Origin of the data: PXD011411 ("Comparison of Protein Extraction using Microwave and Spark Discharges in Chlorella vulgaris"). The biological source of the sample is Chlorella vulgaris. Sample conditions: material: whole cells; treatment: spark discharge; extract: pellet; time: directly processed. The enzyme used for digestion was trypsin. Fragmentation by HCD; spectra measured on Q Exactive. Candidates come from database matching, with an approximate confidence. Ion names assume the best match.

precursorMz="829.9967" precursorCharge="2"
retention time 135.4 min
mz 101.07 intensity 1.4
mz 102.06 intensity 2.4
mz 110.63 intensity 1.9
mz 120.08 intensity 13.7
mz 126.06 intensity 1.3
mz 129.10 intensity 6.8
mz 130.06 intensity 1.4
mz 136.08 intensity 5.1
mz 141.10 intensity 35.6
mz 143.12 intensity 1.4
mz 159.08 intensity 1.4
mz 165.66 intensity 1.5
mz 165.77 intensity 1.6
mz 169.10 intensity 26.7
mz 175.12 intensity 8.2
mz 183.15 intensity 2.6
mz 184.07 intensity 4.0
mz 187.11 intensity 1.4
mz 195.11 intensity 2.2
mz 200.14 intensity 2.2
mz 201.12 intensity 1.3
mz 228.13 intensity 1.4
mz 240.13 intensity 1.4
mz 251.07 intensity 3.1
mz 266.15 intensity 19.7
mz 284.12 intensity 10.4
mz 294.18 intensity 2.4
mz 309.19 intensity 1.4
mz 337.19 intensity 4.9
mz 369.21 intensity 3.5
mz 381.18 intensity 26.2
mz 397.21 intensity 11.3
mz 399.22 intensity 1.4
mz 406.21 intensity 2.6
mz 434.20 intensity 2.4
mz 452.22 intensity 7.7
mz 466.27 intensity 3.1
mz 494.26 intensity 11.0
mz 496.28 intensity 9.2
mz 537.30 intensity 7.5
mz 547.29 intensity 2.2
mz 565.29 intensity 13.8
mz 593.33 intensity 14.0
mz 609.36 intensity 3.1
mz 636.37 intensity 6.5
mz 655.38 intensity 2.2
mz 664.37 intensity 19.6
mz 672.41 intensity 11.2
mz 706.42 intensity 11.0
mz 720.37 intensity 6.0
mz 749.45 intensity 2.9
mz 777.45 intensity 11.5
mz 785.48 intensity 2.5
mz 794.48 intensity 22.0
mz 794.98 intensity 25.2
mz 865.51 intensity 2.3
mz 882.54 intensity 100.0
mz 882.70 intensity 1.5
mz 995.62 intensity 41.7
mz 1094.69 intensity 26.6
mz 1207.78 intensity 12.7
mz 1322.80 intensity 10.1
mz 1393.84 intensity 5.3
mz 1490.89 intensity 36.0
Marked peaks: 175.12 y(1); 672.41 y(6); 882.54 y(8); 995.62 y(9); 1094.69 y(10); 1207.78 y(11); 1322.80 y(12); 1393.84 y(13); 1490.89 y(14); 794.48 y(15) 2+; 169.10 b(2); 266.15 b(3); 337.19 b(4); 452.22 b(5); 565.29 b(6); 664.37 b(7); 777.45 b(8); 655.38 y(6)-NH3; 865.51 y(8)-NH3; 434.20 b(5)-H2O; 141.10 a(2); 309.19 a(4); 537.30 a(6); 636.37 a(7); 749.45 a(8); 187.11 internal SV; 195.11 internal PP; 201.12 internal IS; 284.12 internal PAD; 381.18 internal PPAD; 397.21 internal PADL; 399.22 internal ADLV; 494.26 internal PPADL; 496.28 internal PADLV; 593.33 internal PPADLV; 609.36 internal PADLVI; 794.98 y(15) 2+ isotope
Best candidate: APPADLVIPIPTISVR [high]
PTMs: none | Calculated mass: 1657.9767 Da | Backbone bonds with an ion: 10 of 15 | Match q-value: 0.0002 | Source protein: FHA domain-containing protein (D9Q98_004210, A0A9D4TRA3) | Residues the ladder does not order: P9-I10, P11-V15